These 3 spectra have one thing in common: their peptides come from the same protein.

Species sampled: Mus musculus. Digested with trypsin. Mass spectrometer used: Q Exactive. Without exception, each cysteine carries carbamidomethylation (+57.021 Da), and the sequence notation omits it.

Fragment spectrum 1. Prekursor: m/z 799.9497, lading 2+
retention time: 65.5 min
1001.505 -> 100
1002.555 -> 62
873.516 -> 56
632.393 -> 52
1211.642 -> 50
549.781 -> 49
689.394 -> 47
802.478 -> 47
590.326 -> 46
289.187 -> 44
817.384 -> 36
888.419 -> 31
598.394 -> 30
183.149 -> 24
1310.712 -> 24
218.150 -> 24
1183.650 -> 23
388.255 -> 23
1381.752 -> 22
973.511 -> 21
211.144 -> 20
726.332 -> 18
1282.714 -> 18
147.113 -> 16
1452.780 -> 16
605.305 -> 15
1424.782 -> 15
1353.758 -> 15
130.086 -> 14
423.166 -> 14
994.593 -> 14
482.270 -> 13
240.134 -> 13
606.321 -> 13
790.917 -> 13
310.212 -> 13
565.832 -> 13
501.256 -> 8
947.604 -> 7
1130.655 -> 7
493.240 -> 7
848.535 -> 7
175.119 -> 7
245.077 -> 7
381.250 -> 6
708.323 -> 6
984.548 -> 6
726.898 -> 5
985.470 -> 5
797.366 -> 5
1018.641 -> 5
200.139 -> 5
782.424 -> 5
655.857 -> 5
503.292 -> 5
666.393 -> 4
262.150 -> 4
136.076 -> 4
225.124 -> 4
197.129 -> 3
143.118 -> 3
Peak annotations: 130.09 -> y1-NH3, 136.08 -> Y immonium, 147.11 -> y1, 183.15 -> int(IP-CO), 200.14 -> y2-H2O, 211.14 -> int(IP), 218.15 -> y2, 289.19 -> y3, 310.21 -> int(PIV), 381.25 -> int(PIVA), 388.26 -> y4, 482.27 -> int(DLRP), 501.26 -> b9++, 549.78 -> b10++, 598.39 -> y6, 605.31 -> b5, 606.32 -> b11++, 632.39 -> y12++, 655.86 -> b12++, 726.90 -> b14++, 817.38 -> b7, 888.42 -> b8, 973.51 -> a9, 994.59 -> y10, 1001.51 -> b9, 1183.65 -> a11, 1211.64 -> b11, 1282.71 -> a12, 1310.71 -> b12, 1353.76 -> a13, 1381.75 -> b13, 1424.78 -> a14, 1452.78 -> b14
Peptide call: GYDLRPDAIPIVAAK, 99%

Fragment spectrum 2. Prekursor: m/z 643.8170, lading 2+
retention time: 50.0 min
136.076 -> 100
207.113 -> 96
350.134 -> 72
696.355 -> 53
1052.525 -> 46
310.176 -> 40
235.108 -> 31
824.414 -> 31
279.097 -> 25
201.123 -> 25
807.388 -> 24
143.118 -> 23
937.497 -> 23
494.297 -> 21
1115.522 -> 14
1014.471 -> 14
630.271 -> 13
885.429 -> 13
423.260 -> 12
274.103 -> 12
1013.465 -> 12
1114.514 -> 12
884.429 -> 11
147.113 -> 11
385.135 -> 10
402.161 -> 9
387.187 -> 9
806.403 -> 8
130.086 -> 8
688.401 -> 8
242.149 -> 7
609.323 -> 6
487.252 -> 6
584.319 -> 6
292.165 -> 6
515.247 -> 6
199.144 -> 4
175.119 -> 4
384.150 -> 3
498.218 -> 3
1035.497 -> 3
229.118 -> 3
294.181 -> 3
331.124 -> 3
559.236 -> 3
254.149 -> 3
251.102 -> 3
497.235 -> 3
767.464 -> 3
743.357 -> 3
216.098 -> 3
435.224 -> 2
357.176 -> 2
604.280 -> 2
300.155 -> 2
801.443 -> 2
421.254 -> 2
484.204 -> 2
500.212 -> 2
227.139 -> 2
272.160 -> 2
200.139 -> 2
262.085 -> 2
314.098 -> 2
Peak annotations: 130.09 -> y1-NH3, 136.08 -> Y immonium, 147.11 -> y1, 201.12 -> int(DL-CO), 207.11 -> a2, 216.10 -> int(QS), 229.12 -> int(DL), 235.11 -> b2, 242.15 -> int(LQ), 251.10 -> int(YD-CO), 274.10 -> int(SDA), 279.10 -> int(YD), 292.17 -> y2-H2O, 300.16 -> int(DAI), 310.18 -> y2, 331.12 -> int(QSD), 350.13 -> b3, 357.18 -> int(DLQ), 387.19 -> int(SDAI), 402.16 -> int(QSDA), 423.26 -> y3, 494.30 -> y4, 609.32 -> y5, 696.36 -> y6, 806.40 -> y7-H2O, 807.39 -> y7-NH3, 824.41 -> y7, 937.50 -> y8, 1035.50 -> y9-NH3, 1052.53 -> y9
Peptide call: AYDLQSDAIYK, 99%

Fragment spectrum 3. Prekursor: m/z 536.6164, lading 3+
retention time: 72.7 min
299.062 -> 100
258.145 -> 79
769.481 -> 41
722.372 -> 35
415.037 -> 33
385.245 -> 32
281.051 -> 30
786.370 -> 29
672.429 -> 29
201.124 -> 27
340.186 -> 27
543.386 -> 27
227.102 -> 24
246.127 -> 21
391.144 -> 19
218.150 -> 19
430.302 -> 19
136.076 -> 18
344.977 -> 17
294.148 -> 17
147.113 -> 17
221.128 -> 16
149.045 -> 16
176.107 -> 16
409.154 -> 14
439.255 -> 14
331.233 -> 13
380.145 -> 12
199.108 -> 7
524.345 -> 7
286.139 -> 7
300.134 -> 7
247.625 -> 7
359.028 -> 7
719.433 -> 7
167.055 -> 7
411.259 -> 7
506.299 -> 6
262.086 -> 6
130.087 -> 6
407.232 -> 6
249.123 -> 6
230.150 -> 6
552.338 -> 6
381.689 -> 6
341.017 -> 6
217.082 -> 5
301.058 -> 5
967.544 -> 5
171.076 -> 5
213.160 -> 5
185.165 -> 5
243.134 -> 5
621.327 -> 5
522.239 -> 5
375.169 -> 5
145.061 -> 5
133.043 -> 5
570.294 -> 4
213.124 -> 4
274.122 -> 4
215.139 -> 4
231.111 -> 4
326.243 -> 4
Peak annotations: 130.09 -> y1-NH3, 133.04 -> C(cam) immonium, 147.11 -> y1, 201.12 -> y2-NH3, 218.15 -> y2, 221.13 -> a2, 231.11 -> b2-H2O, 249.12 -> b2, 326.24 -> int(IVL), 331.23 -> y3, 340.19 -> int(PEI), 375.17 -> int(TCI), 385.25 -> y7++, 391.14 -> b3-H2O, 409.15 -> b3, 430.30 -> y4, 439.26 -> int(PEIV), 522.24 -> b4, 543.39 -> y5, 552.34 -> int(PEIVL), 672.43 -> y6, 722.37 -> y13-NH3++, 769.48 -> y7, 967.54 -> y9-H2O
Peptide call: FTCITDTPEIVLAK, 99%

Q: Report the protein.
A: Nebulin (Neb, A0A571BF58).